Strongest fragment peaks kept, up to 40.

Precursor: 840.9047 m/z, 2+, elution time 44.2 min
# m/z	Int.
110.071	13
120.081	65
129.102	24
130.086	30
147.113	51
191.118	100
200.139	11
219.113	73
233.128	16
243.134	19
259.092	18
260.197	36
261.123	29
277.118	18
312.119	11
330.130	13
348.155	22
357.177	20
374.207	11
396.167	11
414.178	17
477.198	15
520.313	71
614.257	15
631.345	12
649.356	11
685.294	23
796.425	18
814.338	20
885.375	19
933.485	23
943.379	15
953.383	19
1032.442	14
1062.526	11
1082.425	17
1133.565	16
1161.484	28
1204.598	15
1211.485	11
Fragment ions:
immonium H: 110.07
immonium F: 120.08
y1-H2O: 129.10
y1-NH3: 130.09
y1: 147.11
a2: 191.12
b2: 219.11
int. PY-CO: 233.13
int. EE: 259.09
y2: 260.20
int. PY: 261.12
int. FE: 277.12
int. EEA-H2O: 312.12
int. EEA: 330.13
b3: 348.16
int. PYI: 374.21
int. EHF-H2O: 396.17
int. EHF: 414.18
b4: 477.20
y4: 520.31
y5: 649.36
y6: 796.43
b8: 885.38
y7: 933.49
b9: 1032.44
y8: 1062.53
y9: 1133.57
b10: 1161.48
y10: 1204.60
Candidate: AFEEAAEHFQ(deam)PYIK
Probability: 99%
Modified residues: deamidation on Q10
Formula: C79H109N17O24
Intensity explained: 82%
Backbone bonds with an ion: 11 of 13
From protein: Calsequestrin-2 (CASQ2, O14958)
Residues: 181-194
Neutral mass: 1679.795 Da
Order not fixed by the main ion series: A1-F2, P11-Y12

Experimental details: Species: Homo sapiens. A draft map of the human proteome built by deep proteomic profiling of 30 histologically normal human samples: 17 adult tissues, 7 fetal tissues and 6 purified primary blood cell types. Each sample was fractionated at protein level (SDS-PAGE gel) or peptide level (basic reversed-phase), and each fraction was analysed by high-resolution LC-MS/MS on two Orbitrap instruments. Cleaved with trypsin. MS2 fragmentation method: HCD.